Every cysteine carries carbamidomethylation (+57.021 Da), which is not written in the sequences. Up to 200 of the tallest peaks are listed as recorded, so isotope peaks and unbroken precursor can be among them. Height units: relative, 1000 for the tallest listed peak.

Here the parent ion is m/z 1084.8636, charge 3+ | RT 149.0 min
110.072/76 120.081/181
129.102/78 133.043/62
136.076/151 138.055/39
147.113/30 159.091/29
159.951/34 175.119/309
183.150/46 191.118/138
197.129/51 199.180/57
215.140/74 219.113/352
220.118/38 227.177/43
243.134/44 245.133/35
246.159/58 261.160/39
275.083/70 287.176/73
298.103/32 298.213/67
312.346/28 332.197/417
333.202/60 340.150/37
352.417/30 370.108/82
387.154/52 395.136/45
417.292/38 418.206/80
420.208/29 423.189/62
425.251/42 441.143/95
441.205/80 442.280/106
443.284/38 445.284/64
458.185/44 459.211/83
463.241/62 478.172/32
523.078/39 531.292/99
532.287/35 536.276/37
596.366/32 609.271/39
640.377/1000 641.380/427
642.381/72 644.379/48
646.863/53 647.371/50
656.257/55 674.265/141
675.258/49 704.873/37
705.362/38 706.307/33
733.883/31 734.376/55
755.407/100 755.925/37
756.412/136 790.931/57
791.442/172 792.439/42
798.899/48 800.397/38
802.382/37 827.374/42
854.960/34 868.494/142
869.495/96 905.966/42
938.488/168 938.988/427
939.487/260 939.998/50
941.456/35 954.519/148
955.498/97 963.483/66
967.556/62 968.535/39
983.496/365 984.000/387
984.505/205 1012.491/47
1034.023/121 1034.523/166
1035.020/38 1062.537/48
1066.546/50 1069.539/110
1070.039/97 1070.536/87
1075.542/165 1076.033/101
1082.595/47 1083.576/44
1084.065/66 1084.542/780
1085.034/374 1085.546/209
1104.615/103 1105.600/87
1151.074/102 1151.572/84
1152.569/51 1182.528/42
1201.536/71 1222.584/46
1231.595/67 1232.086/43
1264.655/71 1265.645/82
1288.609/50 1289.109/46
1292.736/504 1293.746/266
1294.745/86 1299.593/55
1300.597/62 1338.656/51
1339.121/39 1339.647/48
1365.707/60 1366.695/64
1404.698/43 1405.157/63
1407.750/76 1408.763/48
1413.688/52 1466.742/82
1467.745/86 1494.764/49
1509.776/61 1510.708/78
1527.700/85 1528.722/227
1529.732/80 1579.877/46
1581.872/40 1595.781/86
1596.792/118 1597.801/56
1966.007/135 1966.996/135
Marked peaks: 175.12 (y1 +R) | 418.21 (y3 +QD) | 531.29 (y4 +I) | 644.38 (y5 +I) | 791.44 (y6 +F) | 954.52 (y7 +Y) | 1082.60 (y8 +K) | 1292.74 (y10 +PL) | 646.86 (y10^2) | 1407.75 (y11 +D) | 1579.88 (y13 +AT) | 1966.01 (y17) | 983.50 (y17^2) | 1034.02 (y18^2 +T) | 1069.54 (y19^2 +A) | 1151.07 (y20^2 +Y) | 1338.66 (y23^2 +TNC) | 219.11 (b2 +FA) | 332.20 (b3 +L) | 445.28 (b4 +L) | 1222.58 (b22-17^2) | 191.12 (a2) | 298.21 (int ALL) | 387.15 (int PSSN(deam)) | 395.14 (int CYA) | 458.19 (int PSSN(deam)A) | 120.08 (F immonium) | 133.04 (C(cam) immonium) | 136.08 (Y immonium) | 220.12 (b2 isotope) | 333.20 (b3 isotope) | 792.44 (y6 isotope) | 984.00 (y17^2 isotope) | 984.51 (y17^2 2nd isotope) | 1034.52 (y18^2 isotope) | 1035.02 (y18^2 2nd isotope) | 1070.04 (y19^2 isotope) | 1070.54 (y19^2 2nd isotope) | 1151.57 (y20^2 isotope) | 1293.75 (y10 isotope) | 1294.75 (y10 2nd isotope) | 1408.76 (y11 isotope) | 1967.00 (y17 isotope)
Likeliest peptide: FALLMTNCYATPSSN(deam)ATDPLKYFIIQDR isolated at M+1, moderate; else FALLMTN(deam)CYATPSSN(deam)ATDPLKYFIIQDR, very low
The 1 Da shift has two readings: isotope or deamidation.
From protein: Uromodulin (UMOD, P07911) | Residues: 499-526 | Measured neutral mass: 3251.569 Da (M+1 peak)

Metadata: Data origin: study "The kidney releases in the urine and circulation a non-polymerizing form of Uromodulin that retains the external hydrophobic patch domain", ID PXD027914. Taxonomy: Homo sapiens. The proteins were cleaved with trypsin. Fragmentation: HCD.